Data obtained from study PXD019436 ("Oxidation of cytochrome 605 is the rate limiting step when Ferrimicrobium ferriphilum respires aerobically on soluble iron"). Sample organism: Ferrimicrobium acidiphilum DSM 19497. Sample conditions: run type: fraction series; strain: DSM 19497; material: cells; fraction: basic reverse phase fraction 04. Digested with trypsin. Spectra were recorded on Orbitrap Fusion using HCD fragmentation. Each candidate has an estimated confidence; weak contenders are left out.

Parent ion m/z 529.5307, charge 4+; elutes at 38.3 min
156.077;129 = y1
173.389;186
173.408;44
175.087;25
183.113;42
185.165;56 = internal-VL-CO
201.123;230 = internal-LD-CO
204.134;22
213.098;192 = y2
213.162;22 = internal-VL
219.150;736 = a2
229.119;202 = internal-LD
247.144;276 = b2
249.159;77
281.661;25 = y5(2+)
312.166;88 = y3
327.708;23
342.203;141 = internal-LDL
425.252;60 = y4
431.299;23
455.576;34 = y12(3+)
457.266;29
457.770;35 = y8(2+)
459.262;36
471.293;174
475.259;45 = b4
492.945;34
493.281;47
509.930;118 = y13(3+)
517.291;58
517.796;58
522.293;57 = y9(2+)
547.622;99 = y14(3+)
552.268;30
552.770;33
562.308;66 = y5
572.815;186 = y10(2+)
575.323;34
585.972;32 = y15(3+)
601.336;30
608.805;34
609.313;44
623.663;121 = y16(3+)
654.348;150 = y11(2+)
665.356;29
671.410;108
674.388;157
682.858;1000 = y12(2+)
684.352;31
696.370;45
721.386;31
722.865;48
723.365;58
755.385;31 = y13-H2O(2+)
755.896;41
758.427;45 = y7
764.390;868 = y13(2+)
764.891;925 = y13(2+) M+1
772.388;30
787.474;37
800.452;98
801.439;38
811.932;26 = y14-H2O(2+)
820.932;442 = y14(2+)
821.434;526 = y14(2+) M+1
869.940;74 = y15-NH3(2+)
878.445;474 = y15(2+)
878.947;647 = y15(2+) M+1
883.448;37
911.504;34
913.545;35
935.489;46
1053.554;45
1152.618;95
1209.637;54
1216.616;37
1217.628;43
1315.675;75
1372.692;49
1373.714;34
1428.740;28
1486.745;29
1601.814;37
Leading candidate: FVLDLYGYTERPVHLVGH (0.99)
Error: -0.6 ppm
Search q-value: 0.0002
From protein: Lipoprotein (FEAC_01830, A0A0D8FYD6)
Protein positions: 94-111
Protein's organism: Ferrimicrobium acidiphilum
Neutral mass: 2114.094 Da
Cleavage: one end was not made by the enzyme
Residues the ladder does not order: F1-V2, P12-V13